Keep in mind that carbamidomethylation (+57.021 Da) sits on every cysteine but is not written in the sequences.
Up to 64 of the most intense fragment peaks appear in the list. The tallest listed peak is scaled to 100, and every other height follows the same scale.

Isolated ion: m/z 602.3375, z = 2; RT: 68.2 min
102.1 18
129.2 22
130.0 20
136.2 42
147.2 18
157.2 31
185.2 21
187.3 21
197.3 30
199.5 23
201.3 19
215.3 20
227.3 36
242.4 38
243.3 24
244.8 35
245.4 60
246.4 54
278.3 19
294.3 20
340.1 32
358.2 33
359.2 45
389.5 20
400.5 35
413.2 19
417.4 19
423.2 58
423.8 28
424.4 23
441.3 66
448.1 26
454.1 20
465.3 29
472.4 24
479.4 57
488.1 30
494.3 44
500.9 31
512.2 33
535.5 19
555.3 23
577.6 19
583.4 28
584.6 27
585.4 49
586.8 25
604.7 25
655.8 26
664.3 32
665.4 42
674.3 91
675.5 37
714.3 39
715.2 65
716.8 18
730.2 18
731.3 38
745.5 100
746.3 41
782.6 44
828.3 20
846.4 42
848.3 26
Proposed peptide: EDLTAAMLIVK 99%
Modified residues: none; Calculated monoisotopic mass: 1202.6581 Da; Mass error: +2.0 ppm; Share of listed intensity explained: 26%; Backbone bonds with an ion: 6 of 10; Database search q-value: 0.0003; Source protein: Alpha-2-macroglobulin-P (A2m, Q6GQT1); Location: 1226-1236; Stretches of unproven order: E1-L3, A6-M7, I9-V10
Marked peaks:
ion	m/z
a1+	102.1
y1-H2O+	129.2
y1+	147.2
b3-H2O+	340.1
b3+	358.2
y3+	359.2
y8++	423.8
y4+	472.4
b6-H2O+	583.4
y6+	674.3
y6+ isotope	675.5
y7+	745.5
y7+ isotope	746.3
y8+	846.4

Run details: Species: Mus musculus. Sample details: material: retina; genotype: RhoP23H/WT heterozygous; health: retinitis pigmentosa model (autosomal dominant). Protease: trypsin. Spectra were acquired by HCD fragmentation; the instrument was Orbitrap Fusion Lumos. Fragment masses are of low resolution, good to about 0.5 m/z.